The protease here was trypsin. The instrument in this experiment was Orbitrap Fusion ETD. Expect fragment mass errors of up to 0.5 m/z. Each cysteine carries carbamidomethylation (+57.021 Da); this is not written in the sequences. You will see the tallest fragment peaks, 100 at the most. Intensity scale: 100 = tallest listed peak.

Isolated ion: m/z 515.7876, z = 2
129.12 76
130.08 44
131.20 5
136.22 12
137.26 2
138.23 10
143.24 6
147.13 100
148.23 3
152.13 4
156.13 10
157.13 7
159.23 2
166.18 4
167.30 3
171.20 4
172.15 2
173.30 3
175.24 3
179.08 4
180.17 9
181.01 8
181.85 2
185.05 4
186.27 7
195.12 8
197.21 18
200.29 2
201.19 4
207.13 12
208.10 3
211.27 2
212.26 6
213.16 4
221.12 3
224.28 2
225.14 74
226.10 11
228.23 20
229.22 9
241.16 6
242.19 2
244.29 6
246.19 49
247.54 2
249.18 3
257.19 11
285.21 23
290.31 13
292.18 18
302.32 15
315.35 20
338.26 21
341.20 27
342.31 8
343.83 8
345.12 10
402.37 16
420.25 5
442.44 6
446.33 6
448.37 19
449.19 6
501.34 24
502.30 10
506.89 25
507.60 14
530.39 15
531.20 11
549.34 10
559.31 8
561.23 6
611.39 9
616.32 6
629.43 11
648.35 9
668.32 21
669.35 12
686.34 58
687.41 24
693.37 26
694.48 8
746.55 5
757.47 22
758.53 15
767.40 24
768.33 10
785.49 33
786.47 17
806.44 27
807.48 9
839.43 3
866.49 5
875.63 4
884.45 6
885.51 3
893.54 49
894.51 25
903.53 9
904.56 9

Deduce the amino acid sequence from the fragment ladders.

From precursor m/z 515.7876 and charge 2+, the neutral mass comes to 1029.561 Da.

y ladder from the C-terminus, baseline water + proton = 19.018:
y1 147.13: +128.11 = K/Q
y2 246.19: +99.06 = V
y3 345.12: +98.93 = V
y4 402.37: +57.25 = G
y5 530.39: +128.02 = K/Q
y6 693.37: +162.98 = Y
y7 806.44: +113.07 = L/I
y8 893.54: +87.10 = S
Taking the last y ion from MH+ leaves 137.03 = H

Reading from the N-terminal end, the b series starts at a proton (1.007):
b2 225.14: +224.13 = a gap that may be H + S (this step gives no order)
b3 338.26: +113.12 = L/I
b4 501.34: +163.08 = Y
b5 629.43: +128.09 = K/Q
b6 686.34: +56.91 = G
b7 785.49: +99.15 = V
b8 884.45: +98.96 = V
Going from the last b ion to the whole peptide (MH+ minus water): 128.11 = K/Q

The peptide in the match is HSIYQGVVK, at 1029.561 Da by calculation. These steps cannot tell L from I or K from Q.

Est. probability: 99%
Fragment ions: 129.12 y1-H2O, 136.22 immonium Y, 147.13 y1, 197.21 a2, 207.13 b2-H2O, 225.14 b2, 228.23 y2-H2O, 246.19 y2, 338.26 b3, 345.12 y3, 402.37 y4, 501.34 b4, 502.30 b4 M+1, 506.89 p-H2O++, 530.39 y5, 611.39 b5-H2O, 629.43 b5, 668.32 b6-H2O, 686.34 b6, 687.41 b6 M+1, 693.37 y6, 694.48 y6 M+1, 757.47 a7, 767.40 b7-H2O, 768.33 b7-H2O M+1, 785.49 b7, 786.47 b7 M+1, 806.44 y7, 807.48 y7 M+1, 866.49 b8-H2O, 884.45 b8, 885.51 b8 M+1, 893.54 y8, 894.51 y8 M+1